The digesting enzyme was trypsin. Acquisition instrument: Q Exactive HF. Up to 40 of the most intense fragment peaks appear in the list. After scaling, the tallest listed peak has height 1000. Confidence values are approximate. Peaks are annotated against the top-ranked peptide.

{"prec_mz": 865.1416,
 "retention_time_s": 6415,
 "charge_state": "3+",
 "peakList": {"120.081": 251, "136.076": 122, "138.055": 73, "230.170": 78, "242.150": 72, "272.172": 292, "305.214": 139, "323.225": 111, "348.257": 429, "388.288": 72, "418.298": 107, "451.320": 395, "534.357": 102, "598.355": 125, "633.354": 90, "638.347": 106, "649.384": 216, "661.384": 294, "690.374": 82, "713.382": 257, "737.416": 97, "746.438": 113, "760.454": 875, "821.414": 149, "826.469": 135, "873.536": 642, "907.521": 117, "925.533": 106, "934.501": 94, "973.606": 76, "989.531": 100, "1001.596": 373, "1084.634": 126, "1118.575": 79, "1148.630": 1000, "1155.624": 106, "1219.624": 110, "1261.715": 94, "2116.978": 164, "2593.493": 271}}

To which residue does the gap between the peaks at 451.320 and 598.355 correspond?
Between the peaks lies a gap of 147.035, matching methionine (M) with oxidation, for which the residue mass is 147.035.

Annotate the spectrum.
[(136.076, "imm(Y)"), (242.150, "LQ internal"), (305.214, "tag ion"), (418.298, "b1"), (451.320, "y1"), (534.357, "y2-CH4SO"), (598.355, "y2"), (649.384, "y3-CH4SO"), (661.384, "b3"), (713.382, "y3"), (760.454, "b4"), (826.469, "y4"), (873.536, "b5"), (925.533, "y5-CH4SO"), (973.606, "a6"), (989.531, "y5"), (1001.596, "b6"), (1084.634, "b7-CH4SO"), (1118.575, "y6"), (1148.630, "b7"), (1155.624, "y7-CH4SO"), (1219.624, "y7"), (1261.715, "b8")]

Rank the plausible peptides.
[TMTpro]-IQDVLQM[Oxidation]LLTEYLDM[Oxidation]K[TMTpro] (0.99)

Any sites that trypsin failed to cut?
It has none.

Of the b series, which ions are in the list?
b1, b3, b4, b5, b6, b7 and b8.

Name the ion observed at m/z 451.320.
The ion y1 accounts for m/z 451.320: the last residue (K), charge 1+.

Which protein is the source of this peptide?
Exocyst complex component 4 (Exoc4, Q62824), residues 390 to 405.